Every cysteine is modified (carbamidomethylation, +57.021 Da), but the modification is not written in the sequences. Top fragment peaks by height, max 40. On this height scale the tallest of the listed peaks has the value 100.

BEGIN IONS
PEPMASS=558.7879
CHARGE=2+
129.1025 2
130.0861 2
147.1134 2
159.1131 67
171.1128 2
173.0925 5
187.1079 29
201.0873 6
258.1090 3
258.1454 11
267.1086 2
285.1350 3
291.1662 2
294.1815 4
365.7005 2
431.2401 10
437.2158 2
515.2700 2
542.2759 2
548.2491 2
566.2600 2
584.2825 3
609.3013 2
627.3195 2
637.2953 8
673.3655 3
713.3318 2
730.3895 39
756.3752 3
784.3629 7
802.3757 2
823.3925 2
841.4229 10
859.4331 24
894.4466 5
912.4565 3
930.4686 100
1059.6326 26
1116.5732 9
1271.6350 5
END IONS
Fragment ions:
129.1025  y1-H2O
130.0861  y1-NH3
147.1134  y1
159.1131  a2
171.1128  int VA
173.0925  int AE-CO
187.1079  b2
201.0873  int AE
258.1090  int AEG
258.1454  b3
267.1086  int EH
285.1350  int HF
294.1815  y2
365.7005  y6^2
431.2401  y3
437.2158  int GIEH
515.2700  y9^2
542.2759  y4-H2O
673.3655  y5
730.3895  y6
823.3925  b8
841.4229  y7-H2O
859.4331  y7
912.4565  y8-H2O
930.4686  y8
1116.5732  precursor
Best candidate: SVAEGIEHFK - 0.99
Modified residues: none | Formula: C50H77N13O16 | Calculated mass: 1115.5611 Da | Intensity explained: 83% | Measured neutral mass: 1115.561 Da

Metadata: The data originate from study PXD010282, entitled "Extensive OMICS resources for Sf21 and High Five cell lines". The study covers Spodoptera frugiperda and Trichoplusia ni. Digested with trypsin. The peak lists were processed by MaxQuant, which moves fragments of known charge to their 1+ m/z.